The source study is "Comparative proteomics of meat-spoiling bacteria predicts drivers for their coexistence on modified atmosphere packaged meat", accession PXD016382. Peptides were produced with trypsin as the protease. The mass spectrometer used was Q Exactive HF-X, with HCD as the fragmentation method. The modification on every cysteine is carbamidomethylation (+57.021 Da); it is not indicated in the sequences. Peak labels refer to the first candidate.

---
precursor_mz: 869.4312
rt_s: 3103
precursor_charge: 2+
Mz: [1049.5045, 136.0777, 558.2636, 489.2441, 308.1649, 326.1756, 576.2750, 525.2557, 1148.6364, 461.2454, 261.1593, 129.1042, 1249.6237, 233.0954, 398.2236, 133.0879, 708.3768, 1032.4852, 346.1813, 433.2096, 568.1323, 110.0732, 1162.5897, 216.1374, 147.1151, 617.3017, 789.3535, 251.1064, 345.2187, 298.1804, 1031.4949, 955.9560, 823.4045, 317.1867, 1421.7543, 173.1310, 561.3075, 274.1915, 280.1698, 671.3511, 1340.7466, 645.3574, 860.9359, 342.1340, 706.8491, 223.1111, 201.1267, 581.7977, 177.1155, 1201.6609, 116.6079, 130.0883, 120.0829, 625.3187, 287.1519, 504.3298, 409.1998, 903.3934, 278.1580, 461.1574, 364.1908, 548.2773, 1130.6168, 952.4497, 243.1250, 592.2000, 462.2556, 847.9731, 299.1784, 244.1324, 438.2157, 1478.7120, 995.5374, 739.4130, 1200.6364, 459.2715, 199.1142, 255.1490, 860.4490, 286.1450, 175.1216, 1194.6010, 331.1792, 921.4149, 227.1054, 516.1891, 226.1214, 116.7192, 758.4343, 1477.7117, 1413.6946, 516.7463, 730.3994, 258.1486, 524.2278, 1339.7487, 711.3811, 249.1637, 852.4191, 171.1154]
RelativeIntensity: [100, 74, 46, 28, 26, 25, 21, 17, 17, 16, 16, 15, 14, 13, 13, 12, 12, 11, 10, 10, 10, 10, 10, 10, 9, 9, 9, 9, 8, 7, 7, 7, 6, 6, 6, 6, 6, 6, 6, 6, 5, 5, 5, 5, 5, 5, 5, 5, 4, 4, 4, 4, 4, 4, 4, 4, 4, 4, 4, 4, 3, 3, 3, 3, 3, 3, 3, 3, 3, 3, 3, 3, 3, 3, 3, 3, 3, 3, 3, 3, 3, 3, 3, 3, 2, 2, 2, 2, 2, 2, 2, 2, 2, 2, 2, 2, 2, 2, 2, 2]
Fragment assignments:
ion	m/z
immonium F	120.0829
y1-H2O	129.1042
y1-NH3	130.0883
immonium Y	136.0777
y1	147.1151
internal SL-CO	173.1310
internal SL	201.1267
internal YS-CO	223.1111
internal PE	227.1054
internal YS-H2O	233.0954
y2-NH3	244.1324
internal YS	251.1064
y2	261.1593
a3	298.1804
b3-H2O	308.1649
b3	326.1756
internal PED	342.1340
internal IYS-H2O	346.1813
internal IYS	364.1908
y4	433.2096
a4	461.2454
b4	489.2441
y9-NH3++	516.7463
y9++	525.2557
a5	548.2773
b5-H2O	558.2636
y5	561.3075
b5	576.2750
y10++	581.7977
internal PEDFK	617.3017
y11++	625.3187
b6-H2O	671.3511
y12++	706.8491
y6	708.3768
y7	823.4045
y8	952.4497
y9-H2O	1031.4949
y9-NH3	1032.4852
y9	1049.5045
y10	1162.5897
y11	1249.6237
b13	1477.7117
b13 13C	1478.7120
Putative IDs:
1. [Gln->pyro-Glu]-QTIYSLPEDFKGDNK | almost certain, 99%
Mods: cyclisation to pyroglutamate on the N-terminus; Molecular formula: C78H116N18O27; Calculated mass: 1736.8257 Da; Backbone bonds with an ion: 11 of 14; Protein: 6-phosphogluconolactonase (CNY62_03830, A0A1D2L2R4); Measured neutral mass: 1736.848 Da; Stretches of unproven order: Q1-I3, G12-D13